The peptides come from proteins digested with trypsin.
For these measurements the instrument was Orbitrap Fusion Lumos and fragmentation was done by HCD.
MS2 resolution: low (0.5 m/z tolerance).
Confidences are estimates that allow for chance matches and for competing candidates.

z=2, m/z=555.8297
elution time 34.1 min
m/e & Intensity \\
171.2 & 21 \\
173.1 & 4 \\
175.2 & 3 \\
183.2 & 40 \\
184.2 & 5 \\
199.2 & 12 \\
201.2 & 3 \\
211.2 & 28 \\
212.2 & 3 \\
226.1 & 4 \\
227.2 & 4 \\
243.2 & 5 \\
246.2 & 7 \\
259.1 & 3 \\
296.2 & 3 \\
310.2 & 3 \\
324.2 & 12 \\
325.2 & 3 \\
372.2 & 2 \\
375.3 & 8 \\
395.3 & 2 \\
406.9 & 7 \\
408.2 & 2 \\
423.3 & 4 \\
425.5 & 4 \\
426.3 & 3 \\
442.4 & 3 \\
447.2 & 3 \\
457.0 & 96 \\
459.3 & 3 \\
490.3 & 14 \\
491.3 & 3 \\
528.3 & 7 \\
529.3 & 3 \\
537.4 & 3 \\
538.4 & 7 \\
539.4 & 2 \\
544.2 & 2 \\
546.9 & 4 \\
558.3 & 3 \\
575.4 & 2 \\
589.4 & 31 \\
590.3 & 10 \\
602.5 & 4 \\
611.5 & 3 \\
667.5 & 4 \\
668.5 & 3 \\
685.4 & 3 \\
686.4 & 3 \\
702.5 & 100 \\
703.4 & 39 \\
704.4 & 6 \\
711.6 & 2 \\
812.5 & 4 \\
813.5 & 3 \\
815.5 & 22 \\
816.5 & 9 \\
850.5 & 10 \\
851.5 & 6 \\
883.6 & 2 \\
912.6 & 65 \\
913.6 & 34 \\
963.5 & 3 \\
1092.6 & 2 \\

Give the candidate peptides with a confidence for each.
VVPILVDEAR
Match confidence: 0.99
Next best: none

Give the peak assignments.
171.2 = a2 | 175.2 = y1 | 199.2 = b2 | 246.2 = y2 | 296.2 = b3 | 375.3 = y3 | 457.0 = y8++ | 490.3 = y4 | 491.3 = y4 isotope | 546.9 = precursor-H2O++ | 589.4 = y5 | 590.3 = y5 isotope | 685.4 = y6-NH3 | 702.5 = y6 | 703.4 = y6 isotope | 815.5 = y7 | 816.5 = y7 isotope | 912.6 = y8 | 913.6 = y8 isotope

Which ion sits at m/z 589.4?
At m/z 589.4: y5, corresponding to the last 5 residues (VDEAR), charge 1+.

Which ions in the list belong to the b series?
b2 and b3.

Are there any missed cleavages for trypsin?
No.

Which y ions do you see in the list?
y1, y2, y3, y4, y5, y6, y7 and y8.